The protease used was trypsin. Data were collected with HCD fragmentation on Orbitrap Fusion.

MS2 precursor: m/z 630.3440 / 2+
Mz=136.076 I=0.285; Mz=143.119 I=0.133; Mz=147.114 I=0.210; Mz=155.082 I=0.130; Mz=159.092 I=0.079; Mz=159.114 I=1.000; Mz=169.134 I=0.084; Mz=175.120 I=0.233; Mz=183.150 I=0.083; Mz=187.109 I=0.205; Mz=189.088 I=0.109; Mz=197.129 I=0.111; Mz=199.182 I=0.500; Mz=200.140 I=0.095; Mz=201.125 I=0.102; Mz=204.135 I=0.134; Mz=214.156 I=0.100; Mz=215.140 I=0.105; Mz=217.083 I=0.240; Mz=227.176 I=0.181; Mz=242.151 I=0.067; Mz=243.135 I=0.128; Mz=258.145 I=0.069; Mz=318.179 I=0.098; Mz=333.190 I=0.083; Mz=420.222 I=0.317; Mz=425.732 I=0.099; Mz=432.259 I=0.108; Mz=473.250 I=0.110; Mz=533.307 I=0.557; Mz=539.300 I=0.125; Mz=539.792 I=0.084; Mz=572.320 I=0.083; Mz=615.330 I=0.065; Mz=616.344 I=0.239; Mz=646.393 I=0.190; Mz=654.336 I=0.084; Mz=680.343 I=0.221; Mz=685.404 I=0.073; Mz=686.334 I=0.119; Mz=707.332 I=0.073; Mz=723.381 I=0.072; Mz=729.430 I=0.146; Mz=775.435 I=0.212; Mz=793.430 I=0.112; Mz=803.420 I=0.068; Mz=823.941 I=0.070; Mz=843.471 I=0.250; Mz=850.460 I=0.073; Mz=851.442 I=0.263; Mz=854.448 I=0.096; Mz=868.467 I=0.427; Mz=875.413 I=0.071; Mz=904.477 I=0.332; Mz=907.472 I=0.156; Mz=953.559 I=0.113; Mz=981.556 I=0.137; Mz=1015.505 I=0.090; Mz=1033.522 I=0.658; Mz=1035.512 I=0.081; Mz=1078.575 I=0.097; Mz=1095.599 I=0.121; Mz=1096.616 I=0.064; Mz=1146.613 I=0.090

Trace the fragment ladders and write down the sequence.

The precursor at m/z 630.3440, charge 2+, has a neutral mass of 1258.673 Da.

With water plus a proton (19.018) as the starting point, the y ladder from the C-terminus reads:
y1 175.120: +156.102 = R
y3 333.190: +158.070 = a gap (could be A + S, or G + T, in either order)
y4 432.259: +99.069 = V
y5 533.307: +101.048 = T
y6 646.393: +113.086 = L/I
y7 775.435: +129.042 = E
y8 904.477: +129.042 = E
y9 1033.522: +129.045 = E
y10 1146.613: +113.091 = L/I
Difference between MH+ and the last y ion: 113.07 = L/I

From these steps alone: LLEEELTV{158.070}R. L is written for L/I.

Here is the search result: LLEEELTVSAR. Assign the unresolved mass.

158.070: SA, 158.069 by calculation
Peptide mass: 1258.677 Da (calculated).

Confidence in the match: confident
Peak labels: 175.120 y1, 199.182 a2, 227.176 b2, 258.145 int. VSA, 333.190 y3, 432.259 y4, 533.307 y5, 646.393 y6, 775.435 y7, 904.477 y8, 1015.505 y9-H2O, 1033.522 y9, 1146.613 y10
Probably co-isolated: QISRPSAAGINLM[Oxidation]IGSTR (3+), giving 242.151 b2, 420.222 y4, 680.343 y6, 793.430 y7, 868.467 b9, 907.472 y8, 981.556 b10, 1095.599 b11